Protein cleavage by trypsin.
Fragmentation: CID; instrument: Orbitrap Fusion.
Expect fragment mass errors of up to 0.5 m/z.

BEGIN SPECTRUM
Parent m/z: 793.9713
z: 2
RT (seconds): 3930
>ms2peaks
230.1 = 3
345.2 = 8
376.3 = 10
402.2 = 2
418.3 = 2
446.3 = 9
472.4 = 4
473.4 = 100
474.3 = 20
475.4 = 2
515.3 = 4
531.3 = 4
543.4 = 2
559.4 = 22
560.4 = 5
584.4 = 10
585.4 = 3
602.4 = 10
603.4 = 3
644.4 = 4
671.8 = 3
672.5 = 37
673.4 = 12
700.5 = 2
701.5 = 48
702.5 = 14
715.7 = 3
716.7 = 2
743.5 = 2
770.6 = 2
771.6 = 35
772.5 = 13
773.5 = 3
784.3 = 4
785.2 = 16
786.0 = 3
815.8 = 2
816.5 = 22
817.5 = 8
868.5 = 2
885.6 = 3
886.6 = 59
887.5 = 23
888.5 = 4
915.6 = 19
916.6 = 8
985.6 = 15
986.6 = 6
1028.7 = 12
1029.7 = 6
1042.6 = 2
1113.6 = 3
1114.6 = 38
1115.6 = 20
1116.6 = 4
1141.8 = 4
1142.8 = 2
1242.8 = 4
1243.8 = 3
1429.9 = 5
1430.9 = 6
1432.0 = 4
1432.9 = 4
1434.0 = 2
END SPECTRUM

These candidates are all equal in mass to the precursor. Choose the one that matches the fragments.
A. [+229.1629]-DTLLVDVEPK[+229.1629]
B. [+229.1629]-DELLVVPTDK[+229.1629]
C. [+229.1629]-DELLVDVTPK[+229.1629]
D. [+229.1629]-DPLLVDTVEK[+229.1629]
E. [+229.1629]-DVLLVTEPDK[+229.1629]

The peptide is [+229.1629]-DTLLVDVEPK[+229.1629] (A).

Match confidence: 99%
Labelled peaks:
473.4,y2
886.6,b6
701.5,y4
1114.6,b8
672.5,b4
771.6,b5
887.5,b6 13C
559.4,b3
816.5,y5
1115.6,b8 13C
474.3,y2 13C
915.6,y6
785.2,prec-H2O 2+
985.6,b7
702.5,y4 13C
772.5,b5 13C
1028.7,y7
673.4,b4 13C
584.4,y3-H2O
602.4,y3
376.3,y1
446.3,b2
817.5,y5 13C
916.6,y6 13C
345.2,b1
986.6,b7 13C
1029.7,y7 13C
560.4,b3 13C
1242.8,y9
531.3,a3
644.4,a4
1141.8,y8
1243.8,y9 13C
603.4,y3 13C
418.3,a2
743.5,a5
1142.8,y8 13C
868.5,b6-H2O